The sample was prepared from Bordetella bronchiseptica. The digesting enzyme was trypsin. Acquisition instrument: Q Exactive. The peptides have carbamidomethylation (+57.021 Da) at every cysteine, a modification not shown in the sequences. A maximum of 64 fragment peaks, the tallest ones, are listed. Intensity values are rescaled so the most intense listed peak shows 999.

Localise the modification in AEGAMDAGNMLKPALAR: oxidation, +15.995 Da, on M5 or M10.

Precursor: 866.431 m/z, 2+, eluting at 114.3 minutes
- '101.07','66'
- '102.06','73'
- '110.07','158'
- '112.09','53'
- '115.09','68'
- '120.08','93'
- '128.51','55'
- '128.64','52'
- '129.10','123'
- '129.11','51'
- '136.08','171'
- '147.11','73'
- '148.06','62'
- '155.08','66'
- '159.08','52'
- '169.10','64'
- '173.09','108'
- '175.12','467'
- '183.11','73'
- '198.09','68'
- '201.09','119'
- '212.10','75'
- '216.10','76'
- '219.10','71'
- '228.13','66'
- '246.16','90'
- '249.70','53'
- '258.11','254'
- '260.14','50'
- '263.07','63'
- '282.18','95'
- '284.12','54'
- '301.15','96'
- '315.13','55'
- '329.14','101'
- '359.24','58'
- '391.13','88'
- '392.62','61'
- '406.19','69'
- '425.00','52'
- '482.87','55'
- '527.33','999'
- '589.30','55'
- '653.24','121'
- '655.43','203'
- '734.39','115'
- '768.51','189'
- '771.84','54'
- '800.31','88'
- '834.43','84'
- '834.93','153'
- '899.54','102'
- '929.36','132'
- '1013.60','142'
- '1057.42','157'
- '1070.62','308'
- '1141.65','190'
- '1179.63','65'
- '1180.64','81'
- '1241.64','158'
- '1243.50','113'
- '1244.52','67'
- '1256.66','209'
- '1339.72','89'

y9 at 1013.60, y10 at 1070.62 and y11 at 1141.65 can be explained by M5 but not by M10. M5 is the site: AEGAM(+15.99)DAGNMLKPALAR.

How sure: 0.99
Peak identities: {"y1": 175.12, "y2": 246.16, "y3": 359.24, "y5": 527.33, "y6": 655.43, "y7": 768.51, "y8": 899.54, "y9": 1013.60, "y10": 1070.62, "y11": 1141.65, "b2": 201.09, "b3": 258.11, "b4": 329.14, "y13-CH4SO": 1339.72, "a2": 173.09, "a4": 301.15, "parent-CH4SO++": 834.43, "internal-PA": 169.10, "internal-M(+15.99)D": 263.07, "internal-PAL": 282.18, "internal-GAM(+15.99)D": 391.13, "Imm-E": 102.06, "Imm-R-NH3": 112.09, "parent-CH4SO++ iso1": 834.93}